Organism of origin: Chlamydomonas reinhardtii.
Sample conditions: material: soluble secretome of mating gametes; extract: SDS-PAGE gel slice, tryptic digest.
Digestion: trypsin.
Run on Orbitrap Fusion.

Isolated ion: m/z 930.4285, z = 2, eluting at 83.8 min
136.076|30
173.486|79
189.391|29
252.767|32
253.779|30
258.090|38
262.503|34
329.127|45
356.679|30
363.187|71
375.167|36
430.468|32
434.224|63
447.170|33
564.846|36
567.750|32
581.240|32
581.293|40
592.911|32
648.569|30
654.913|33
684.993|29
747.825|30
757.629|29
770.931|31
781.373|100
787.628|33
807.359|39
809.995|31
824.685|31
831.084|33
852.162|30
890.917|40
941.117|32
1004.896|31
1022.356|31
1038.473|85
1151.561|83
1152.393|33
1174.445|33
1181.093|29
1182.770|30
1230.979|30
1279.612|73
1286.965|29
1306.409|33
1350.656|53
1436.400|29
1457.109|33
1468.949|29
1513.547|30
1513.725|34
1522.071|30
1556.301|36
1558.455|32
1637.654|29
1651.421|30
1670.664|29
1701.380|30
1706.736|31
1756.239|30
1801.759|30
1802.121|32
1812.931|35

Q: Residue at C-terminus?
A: Lysine, i.e. K.

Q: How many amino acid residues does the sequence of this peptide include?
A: It contains 17 residues.

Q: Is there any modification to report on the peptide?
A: None.

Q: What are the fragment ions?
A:
- y3, 363.187
- y4, 434.224
- y5, 581.293
- y7, 781.373
- y9, 1038.473
- y10, 1151.561
- y11, 1279.612
- y12, 1350.656
- y13, 1513.725
- b6, 581.240
- b3-H2O, 258.090
- b4-H2O, 329.127
- immonium Y, 136.076

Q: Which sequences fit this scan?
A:
  GMSAYAQLQEAEFASEK: near certain

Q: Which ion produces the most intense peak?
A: Ion: y7. m/z: 781.373. Corresponds to the last 7 residues (AEFASEK), charge 1+.

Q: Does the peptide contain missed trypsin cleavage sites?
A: Count: 0.

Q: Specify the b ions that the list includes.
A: b6.